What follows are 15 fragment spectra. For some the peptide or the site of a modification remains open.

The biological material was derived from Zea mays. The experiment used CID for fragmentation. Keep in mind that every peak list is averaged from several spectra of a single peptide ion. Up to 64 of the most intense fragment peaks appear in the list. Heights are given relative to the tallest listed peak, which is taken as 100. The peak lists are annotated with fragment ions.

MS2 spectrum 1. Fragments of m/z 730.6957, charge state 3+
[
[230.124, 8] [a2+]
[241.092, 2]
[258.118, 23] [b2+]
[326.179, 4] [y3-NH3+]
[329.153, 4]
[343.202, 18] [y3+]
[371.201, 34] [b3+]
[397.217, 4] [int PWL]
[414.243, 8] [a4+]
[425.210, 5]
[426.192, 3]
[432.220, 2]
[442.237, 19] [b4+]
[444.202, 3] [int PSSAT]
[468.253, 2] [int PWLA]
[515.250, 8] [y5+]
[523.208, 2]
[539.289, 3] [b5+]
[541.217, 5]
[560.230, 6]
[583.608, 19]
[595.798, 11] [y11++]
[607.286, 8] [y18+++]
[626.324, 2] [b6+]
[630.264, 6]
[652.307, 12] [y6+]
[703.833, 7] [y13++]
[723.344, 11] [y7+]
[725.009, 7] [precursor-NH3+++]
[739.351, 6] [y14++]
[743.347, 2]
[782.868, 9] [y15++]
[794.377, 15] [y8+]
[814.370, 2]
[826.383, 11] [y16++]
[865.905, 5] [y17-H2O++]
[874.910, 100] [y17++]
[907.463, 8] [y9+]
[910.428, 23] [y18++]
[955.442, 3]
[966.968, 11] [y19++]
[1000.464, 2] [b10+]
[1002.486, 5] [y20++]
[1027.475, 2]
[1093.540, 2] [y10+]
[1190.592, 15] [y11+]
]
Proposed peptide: WALAPSSATDPWLAAHGDPAR - 99%
Matched intensity: 87%

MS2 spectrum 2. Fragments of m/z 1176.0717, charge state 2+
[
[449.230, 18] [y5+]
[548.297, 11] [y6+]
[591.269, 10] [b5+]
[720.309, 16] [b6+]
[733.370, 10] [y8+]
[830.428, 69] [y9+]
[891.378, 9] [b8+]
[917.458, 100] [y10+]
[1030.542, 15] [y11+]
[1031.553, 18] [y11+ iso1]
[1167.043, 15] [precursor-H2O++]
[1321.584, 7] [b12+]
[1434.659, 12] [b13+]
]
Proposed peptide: YANLEEGNTESLISPGQVSASGK - 90%
Matched intensity: 100%

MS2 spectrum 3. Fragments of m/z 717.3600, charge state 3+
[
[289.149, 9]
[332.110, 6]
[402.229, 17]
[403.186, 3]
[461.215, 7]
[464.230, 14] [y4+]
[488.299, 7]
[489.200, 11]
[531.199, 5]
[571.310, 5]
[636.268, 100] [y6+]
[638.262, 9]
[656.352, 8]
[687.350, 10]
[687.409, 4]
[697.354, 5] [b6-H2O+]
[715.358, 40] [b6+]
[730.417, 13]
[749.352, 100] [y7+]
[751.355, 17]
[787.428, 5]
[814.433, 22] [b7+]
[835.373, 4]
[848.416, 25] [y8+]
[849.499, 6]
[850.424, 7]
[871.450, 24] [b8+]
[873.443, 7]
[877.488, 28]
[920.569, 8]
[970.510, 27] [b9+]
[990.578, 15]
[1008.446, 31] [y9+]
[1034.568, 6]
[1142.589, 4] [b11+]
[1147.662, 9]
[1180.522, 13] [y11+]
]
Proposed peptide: VLMEELVGVTAC(cam)VLGDMASR - 90%
Matched intensity: 64%

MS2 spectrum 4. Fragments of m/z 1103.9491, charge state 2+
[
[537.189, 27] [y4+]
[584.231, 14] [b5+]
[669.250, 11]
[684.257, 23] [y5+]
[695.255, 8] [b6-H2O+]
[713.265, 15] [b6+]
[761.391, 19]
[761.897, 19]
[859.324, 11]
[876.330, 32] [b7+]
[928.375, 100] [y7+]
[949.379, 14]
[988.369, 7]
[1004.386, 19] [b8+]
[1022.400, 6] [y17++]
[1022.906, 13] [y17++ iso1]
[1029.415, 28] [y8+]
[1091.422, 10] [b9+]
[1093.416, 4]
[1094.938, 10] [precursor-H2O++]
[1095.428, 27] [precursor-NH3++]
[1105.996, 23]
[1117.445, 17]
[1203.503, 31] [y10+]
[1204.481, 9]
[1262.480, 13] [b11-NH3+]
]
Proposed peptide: YFGTDEYQSSTPFFC(cam)DDK - 99%
Matched intensity: 74%

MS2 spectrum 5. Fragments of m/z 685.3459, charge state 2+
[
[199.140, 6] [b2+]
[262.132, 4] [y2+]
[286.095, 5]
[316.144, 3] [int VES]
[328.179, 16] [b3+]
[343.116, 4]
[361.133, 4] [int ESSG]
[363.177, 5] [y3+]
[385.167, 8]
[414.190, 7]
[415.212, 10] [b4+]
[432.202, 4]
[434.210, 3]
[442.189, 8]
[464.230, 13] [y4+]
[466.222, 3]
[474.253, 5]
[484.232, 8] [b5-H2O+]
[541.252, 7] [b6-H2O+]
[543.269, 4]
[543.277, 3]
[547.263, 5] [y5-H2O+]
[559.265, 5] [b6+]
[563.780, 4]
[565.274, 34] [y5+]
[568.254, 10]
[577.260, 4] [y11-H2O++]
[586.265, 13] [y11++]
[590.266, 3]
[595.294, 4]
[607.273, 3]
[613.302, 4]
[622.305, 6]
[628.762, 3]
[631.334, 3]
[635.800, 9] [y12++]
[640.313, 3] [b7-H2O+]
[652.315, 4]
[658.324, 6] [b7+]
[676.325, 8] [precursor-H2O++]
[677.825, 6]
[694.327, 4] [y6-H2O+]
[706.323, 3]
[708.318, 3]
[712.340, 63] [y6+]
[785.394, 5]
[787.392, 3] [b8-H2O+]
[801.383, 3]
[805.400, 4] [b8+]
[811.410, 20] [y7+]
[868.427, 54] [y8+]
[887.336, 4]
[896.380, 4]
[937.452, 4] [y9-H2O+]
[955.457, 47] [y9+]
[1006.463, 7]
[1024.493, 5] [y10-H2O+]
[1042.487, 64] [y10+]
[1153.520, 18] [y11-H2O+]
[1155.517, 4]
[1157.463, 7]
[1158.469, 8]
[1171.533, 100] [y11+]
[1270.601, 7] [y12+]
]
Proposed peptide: VVESSGVFTTTDK - 99%
Matched intensity: 78%

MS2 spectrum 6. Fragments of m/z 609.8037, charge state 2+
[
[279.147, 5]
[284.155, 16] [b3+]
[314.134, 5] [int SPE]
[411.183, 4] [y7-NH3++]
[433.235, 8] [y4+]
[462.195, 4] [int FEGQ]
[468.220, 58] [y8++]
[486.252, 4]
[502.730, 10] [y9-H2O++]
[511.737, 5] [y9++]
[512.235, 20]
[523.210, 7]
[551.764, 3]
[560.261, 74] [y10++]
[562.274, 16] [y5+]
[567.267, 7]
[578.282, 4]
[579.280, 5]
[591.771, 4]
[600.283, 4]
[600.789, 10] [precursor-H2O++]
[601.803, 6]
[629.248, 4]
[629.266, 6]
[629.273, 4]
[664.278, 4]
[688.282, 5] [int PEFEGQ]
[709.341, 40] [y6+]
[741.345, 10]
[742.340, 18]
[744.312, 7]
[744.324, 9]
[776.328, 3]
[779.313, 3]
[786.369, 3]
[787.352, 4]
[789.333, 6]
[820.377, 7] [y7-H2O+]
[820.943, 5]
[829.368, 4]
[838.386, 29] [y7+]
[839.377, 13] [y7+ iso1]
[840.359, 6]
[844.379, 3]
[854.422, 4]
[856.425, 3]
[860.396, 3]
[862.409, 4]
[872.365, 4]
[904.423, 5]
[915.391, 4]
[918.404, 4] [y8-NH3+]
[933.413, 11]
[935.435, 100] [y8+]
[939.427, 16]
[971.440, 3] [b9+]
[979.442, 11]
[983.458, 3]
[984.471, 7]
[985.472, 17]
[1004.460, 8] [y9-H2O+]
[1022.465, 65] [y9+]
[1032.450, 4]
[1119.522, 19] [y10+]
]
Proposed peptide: VPSPEFEGQTK - 99%
Matched intensity: 66%

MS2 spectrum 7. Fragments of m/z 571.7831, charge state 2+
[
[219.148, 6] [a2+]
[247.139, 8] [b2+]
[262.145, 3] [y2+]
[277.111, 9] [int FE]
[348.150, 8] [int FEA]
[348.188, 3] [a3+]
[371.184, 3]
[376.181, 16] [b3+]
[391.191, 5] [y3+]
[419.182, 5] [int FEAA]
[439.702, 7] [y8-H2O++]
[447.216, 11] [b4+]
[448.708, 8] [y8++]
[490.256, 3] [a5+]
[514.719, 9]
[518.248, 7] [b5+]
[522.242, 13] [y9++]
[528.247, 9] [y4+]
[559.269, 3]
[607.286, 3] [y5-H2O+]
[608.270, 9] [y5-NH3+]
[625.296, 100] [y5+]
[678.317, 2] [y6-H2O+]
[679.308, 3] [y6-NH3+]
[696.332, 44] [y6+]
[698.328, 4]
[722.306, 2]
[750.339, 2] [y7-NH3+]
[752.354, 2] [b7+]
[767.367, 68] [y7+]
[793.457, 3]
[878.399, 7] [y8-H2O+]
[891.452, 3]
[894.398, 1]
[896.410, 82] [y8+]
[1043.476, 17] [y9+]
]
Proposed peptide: VFEAAPHESR - 99%
Matched intensity: 94%

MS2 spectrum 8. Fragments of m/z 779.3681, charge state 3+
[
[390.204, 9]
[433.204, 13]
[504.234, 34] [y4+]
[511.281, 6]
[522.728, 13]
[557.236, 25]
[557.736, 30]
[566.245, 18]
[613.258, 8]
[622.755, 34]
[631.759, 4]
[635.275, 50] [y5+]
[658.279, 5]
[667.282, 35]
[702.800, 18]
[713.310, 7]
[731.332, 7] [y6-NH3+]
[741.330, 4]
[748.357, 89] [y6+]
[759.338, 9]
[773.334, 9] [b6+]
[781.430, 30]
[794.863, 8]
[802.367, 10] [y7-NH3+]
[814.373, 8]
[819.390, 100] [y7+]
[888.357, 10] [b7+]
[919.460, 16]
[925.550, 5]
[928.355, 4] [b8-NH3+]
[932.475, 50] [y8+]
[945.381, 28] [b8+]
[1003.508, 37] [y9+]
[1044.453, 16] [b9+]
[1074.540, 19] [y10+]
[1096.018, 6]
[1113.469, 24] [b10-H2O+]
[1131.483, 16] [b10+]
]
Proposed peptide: W(ox)LTP(ox)NEDGVSMAALALMNQDK - 98%
Matched intensity: 62%
Organism: Zea mays

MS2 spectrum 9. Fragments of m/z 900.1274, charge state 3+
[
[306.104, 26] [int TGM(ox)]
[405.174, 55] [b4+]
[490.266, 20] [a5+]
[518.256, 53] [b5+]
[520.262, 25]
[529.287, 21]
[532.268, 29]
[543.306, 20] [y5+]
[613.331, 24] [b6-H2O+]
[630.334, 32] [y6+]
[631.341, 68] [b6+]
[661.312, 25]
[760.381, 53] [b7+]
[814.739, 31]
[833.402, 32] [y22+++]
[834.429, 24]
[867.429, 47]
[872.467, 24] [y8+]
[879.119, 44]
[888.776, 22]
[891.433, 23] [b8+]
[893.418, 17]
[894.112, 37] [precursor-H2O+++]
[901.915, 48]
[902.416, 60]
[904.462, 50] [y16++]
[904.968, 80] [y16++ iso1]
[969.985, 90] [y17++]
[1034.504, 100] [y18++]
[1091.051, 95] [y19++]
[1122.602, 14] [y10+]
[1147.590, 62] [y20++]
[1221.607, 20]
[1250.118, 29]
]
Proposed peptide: VTGM(ox)LLEMDQTEVLHLLESPDALK - 90%
Matched intensity: 69%

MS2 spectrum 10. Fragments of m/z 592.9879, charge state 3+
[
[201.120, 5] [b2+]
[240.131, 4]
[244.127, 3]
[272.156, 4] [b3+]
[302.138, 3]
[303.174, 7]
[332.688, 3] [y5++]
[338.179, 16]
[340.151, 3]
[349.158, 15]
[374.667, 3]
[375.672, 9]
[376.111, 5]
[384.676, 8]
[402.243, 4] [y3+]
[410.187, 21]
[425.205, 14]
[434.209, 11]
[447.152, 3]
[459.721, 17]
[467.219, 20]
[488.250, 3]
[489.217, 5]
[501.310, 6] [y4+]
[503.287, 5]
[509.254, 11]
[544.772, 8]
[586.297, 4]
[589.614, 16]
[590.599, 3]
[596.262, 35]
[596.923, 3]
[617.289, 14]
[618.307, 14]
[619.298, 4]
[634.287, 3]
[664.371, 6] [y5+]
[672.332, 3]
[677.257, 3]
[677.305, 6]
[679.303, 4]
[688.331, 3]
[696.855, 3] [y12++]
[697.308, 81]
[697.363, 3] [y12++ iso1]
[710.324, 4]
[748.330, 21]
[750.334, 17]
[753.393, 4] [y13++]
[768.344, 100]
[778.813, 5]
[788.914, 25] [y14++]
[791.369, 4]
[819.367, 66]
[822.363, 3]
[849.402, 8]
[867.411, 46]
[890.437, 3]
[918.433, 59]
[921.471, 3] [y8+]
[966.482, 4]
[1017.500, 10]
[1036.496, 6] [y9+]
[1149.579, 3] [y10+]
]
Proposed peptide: TVALDKLDGEAYVNIR - 90%
Matched intensity: 9%

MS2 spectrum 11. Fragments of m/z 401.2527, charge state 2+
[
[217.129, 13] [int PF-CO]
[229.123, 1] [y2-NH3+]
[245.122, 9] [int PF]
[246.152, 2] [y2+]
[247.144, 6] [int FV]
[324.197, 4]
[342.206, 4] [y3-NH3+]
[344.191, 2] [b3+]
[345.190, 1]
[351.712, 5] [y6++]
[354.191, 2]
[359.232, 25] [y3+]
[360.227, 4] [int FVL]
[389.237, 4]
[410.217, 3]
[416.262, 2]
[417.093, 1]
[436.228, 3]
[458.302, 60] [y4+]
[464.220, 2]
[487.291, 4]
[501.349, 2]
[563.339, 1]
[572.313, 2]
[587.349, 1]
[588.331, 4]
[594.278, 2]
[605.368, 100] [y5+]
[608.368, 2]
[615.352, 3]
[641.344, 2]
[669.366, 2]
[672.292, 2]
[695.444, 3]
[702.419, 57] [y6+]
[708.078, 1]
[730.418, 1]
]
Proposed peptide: VPFVLAR - 99%
Matched intensity: 84%

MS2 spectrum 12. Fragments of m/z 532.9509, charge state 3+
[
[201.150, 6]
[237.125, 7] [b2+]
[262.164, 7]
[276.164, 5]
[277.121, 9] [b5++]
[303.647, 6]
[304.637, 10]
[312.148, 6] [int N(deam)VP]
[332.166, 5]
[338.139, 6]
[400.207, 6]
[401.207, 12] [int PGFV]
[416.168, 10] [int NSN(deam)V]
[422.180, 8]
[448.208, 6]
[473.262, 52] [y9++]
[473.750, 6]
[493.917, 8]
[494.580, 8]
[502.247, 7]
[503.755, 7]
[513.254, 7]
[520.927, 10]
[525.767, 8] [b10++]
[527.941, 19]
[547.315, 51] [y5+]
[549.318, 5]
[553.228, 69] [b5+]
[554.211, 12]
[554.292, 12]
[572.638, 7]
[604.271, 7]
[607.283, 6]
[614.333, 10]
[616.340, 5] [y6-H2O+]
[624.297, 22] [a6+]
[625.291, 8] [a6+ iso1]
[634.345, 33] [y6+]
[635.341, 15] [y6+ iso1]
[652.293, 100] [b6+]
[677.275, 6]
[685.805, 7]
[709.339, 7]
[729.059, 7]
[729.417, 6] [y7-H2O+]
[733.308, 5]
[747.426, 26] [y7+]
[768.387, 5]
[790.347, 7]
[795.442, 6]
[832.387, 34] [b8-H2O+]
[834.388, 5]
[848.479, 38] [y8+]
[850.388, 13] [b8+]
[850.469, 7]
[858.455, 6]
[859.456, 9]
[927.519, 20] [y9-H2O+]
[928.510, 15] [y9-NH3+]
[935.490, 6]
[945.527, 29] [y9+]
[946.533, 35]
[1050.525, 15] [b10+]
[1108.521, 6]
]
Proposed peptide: VHNSN(deam)VPTLSPGFVK - 60%; or VHN(deam)SNVPTLSPGFVK - 40%

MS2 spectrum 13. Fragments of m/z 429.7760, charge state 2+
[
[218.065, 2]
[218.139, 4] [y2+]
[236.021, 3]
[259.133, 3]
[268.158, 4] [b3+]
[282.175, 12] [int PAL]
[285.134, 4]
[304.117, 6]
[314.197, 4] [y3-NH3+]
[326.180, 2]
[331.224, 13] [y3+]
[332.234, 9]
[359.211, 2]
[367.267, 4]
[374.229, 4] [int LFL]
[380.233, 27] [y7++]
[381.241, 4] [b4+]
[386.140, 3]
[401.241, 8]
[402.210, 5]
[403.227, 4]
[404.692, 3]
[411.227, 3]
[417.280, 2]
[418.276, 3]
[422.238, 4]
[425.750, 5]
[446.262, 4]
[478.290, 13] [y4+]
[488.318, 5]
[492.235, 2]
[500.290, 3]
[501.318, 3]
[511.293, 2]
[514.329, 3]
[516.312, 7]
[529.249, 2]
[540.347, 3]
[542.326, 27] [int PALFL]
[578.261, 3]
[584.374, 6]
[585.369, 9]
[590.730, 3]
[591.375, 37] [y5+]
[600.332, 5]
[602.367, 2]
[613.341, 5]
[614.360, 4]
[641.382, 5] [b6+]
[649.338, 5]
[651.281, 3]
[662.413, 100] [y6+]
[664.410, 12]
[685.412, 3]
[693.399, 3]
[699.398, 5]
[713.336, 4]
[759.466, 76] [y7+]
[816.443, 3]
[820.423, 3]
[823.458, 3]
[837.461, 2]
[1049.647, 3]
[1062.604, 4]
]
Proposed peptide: VPALFLAK - 99%
Matched intensity: 62%

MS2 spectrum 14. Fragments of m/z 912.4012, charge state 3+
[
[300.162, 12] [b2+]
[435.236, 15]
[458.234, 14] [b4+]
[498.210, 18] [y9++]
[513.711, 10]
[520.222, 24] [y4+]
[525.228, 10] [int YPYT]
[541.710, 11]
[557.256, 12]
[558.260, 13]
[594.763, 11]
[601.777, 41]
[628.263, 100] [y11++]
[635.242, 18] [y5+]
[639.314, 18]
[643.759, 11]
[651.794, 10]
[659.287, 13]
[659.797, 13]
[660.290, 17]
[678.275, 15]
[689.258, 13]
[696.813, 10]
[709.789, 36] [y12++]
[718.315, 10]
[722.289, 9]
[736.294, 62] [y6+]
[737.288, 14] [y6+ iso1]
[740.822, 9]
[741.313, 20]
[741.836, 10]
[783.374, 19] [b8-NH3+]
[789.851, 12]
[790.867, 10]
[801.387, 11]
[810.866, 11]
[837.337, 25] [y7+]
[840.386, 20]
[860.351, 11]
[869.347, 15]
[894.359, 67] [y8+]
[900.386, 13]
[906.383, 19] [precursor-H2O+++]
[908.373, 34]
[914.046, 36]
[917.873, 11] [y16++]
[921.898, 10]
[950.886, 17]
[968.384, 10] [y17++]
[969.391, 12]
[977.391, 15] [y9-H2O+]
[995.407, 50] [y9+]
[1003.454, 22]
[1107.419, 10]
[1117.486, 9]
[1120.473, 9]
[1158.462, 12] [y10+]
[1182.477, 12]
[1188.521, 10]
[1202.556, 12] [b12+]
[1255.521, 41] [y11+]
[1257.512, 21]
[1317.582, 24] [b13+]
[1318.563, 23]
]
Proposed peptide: WIASN(deam)GGITTEADYPYTGTTDAC(cam)NR - 99%
Matched intensity: 50%

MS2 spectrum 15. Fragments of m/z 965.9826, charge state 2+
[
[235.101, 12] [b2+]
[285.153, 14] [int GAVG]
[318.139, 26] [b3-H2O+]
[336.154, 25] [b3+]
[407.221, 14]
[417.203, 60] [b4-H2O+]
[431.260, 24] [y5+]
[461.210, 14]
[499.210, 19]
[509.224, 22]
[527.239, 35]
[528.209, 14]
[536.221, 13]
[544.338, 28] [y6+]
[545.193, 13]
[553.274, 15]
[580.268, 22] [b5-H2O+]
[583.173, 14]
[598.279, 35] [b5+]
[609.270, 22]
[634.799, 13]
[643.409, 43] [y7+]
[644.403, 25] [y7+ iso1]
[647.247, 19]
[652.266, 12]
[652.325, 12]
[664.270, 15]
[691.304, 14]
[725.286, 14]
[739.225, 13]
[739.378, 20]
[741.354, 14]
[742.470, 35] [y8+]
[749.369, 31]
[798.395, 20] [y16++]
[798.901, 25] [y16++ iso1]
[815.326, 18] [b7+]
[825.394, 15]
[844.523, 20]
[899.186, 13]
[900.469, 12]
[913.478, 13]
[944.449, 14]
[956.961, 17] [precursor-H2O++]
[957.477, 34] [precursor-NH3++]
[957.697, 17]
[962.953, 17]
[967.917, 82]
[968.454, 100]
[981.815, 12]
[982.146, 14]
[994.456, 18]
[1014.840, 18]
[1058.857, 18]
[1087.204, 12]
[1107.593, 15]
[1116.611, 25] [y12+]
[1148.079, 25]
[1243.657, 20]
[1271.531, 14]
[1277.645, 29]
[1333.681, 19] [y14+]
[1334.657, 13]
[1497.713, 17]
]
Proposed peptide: YATVYGC(cam)SDATVVLGAVGK - 90%
Matched intensity: 36%